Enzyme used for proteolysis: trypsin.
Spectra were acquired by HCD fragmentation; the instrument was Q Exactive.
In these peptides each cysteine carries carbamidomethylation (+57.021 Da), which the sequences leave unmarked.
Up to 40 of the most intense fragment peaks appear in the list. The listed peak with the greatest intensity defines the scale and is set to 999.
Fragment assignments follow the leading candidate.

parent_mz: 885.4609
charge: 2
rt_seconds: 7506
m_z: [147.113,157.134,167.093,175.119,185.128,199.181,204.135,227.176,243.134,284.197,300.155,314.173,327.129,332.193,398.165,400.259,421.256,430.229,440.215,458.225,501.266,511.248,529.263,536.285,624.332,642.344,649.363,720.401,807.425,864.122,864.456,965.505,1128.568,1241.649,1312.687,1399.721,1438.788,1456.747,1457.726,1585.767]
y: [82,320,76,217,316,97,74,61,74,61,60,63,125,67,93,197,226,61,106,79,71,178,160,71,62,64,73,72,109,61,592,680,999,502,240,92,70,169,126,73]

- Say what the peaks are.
  1128.568 y(10)
965.505 y(9)
864.456 y(8)
1241.649 y(11)
157.134 a(2)
185.128 b(2)
1312.687 y(12)
421.256 y(3)
175.119 y(1)
511.248 b(6)-18
1456.747 y(14)
529.263 b(6)
807.425 y(7)
440.215 b(5)-18
1399.721 y(13)
458.225 b(5)
243.134 internal LE
649.363 y(5)
1585.767 y(15)
720.401 y(6)
501.266 a(6)
536.285 y(4)
642.344 b(7)
314.173 b(3)
624.332 b(7)-18
430.229 a(5)
300.155 internal LEG

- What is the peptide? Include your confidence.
  ALEGSALYTGSALDFVR
Assignment confidence: almost certain

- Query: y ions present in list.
  y1, y3, y4, y5, y6, y7, y8, y9, y10, y11, y12, y13, y14 and y15.

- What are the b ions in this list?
  b2, b3, b5, b6 and b7.